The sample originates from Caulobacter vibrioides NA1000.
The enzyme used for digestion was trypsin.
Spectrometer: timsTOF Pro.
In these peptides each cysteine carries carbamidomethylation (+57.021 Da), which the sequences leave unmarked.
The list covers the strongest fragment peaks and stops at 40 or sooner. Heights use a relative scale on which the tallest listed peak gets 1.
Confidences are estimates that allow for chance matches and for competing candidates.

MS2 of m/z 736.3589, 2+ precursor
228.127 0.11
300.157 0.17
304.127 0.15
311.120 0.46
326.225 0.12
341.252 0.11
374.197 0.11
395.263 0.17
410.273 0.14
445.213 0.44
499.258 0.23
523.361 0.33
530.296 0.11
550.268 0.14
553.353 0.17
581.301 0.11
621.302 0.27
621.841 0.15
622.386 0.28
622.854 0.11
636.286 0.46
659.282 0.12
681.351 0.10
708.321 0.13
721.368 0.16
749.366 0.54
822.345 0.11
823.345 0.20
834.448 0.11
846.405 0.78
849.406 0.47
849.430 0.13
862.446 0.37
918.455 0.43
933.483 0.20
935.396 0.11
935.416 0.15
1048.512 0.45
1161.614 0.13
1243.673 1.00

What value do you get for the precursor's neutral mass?
Taking the proton mass 1.00728 off the m/z and then multiplying by 2 gives 1470.703 Da.

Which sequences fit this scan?
LIYCAGALADLYE
ID confidence: very strong
Runners-up: none

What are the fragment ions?
311.120 = y2, 550.268 = b4, 621.302 = b5, 749.366 = b7, 862.446 = b8, 933.483 = b9, 1048.512 = b10, 1161.614 = b11, 721.368 = a7, 834.448 = a8, 300.157 = internal LAD

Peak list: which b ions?
b4, b5, b7, b8, b9, b10 and b11.

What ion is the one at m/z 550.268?
m/z: 550.268 | Ion: b4 | Description: the first 4 residues (LIYC), charge 1+

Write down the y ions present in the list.
y2.

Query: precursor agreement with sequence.
The deviation from the calculated m/z of 736.3605 is -2.2 ppm.